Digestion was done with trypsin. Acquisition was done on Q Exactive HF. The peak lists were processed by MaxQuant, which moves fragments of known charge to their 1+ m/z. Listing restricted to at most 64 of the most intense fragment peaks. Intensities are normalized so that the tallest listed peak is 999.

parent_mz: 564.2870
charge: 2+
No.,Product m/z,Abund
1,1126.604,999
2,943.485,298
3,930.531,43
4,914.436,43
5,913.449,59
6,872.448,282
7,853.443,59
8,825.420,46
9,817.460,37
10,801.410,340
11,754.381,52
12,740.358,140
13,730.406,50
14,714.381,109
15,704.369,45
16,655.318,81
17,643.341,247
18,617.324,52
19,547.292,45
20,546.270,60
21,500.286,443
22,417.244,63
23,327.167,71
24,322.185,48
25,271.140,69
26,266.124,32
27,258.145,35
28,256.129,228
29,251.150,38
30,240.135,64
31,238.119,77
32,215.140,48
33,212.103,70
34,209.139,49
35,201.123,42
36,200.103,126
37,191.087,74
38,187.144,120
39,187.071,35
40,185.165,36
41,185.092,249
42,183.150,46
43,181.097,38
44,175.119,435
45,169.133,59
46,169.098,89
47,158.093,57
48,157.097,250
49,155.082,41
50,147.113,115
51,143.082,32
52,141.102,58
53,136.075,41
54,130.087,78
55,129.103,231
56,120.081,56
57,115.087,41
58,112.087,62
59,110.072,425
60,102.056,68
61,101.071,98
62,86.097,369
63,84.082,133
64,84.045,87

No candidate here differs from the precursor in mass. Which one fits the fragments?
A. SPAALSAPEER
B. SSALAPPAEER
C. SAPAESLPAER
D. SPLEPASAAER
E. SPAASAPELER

The answer is E. Matches (b and y ions) = 7 for A, 1 for B, 5 for C, 3 for D and 10 for E.

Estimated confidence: 99%
Identified fragments:
imm. E-H2O	84.05
imm. L/I	86.10
imm. E	102.06
imm. R-NH3	112.09
a(2)	157.10
y(1)-NH3	158.09
y(1)	175.12
b(2)	185.09
b(3)-H2O	238.12
internal PAA	240.14
b(3)	256.13
b(4)	327.17
y(3)	417.24
y(5)	643.34
y(6)	714.38
y(7)	801.41
y(8)	872.45
y(9)	943.49